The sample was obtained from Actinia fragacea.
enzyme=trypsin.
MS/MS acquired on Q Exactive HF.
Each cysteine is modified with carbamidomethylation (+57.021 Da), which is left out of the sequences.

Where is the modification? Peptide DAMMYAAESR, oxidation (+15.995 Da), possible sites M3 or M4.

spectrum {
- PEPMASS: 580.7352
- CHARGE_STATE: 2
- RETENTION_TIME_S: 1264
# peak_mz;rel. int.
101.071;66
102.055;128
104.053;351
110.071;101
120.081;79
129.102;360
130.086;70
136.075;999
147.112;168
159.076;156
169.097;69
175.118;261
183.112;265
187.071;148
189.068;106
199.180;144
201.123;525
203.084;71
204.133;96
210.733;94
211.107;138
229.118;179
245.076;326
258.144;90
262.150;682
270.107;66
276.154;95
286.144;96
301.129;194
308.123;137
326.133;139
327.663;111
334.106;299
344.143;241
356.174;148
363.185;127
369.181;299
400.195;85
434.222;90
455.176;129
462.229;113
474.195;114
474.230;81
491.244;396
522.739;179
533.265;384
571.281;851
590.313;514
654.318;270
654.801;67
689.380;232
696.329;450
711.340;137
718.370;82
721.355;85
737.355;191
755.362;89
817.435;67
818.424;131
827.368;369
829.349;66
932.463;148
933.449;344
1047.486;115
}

The site that agrees with b3 at 334.106 and y7 at 827.368 is M3 and not M4. Site = M3; peptide = DAM[+15.9949]MYAAESR.

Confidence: very likely
Explained peaks: Y immonium = 136.075 | y2 = 262.150 | y6 = 696.329 | y5 = 533.265 | y7 = 827.368 | M immonium = 104.053 | b3 = 334.106 | y1 = 175.118 | a2 = 159.076 | b2 = 187.071 | E immonium = 102.055 | y4 = 462.229 | b3-CH4SO = 270.107